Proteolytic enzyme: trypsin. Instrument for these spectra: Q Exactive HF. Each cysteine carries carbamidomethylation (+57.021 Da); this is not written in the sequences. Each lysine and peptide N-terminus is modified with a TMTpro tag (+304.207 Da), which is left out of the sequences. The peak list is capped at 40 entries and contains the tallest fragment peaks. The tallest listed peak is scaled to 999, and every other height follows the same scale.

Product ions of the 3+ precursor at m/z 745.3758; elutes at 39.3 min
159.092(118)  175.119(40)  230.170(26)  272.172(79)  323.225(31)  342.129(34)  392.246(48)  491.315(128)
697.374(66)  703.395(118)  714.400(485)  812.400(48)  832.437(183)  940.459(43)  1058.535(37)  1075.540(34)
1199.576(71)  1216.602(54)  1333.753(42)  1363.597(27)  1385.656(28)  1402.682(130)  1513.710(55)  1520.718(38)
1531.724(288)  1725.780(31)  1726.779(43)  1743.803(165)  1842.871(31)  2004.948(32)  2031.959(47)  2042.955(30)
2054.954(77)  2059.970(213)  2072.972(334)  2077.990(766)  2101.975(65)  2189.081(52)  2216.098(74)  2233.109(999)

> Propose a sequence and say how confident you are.
SVPDEWGTTQDGQTRPR
Certainty: high, 99%

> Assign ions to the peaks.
{"159.09": "immonium W", "175.12": "y1", "272.17": "y2", "342.13": "int(PDE)", "392.25": "b1", "491.32": "b2", "697.37": "y6-NH3", "703.40": "b4", "714.40": "y6", "812.40": "y7-NH3", "832.44": "b5", "940.46": "y8-NH3", "1058.54": "y9", "1075.54": "b7", "1199.58": "y11-NH3", "1216.60": "y11", "1385.66": "y12-NH3", "1402.68": "y12", "1513.71": "y13-H2O", "1520.72": "b11", "1531.72": "y13", "1725.78": "y15-H2O", "1726.78": "y15-NH3", "1743.80": "y15", "1842.87": "y16"}

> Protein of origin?
SEC23-interacting protein (Sec23ip, A6IA18), residues 403 to 419.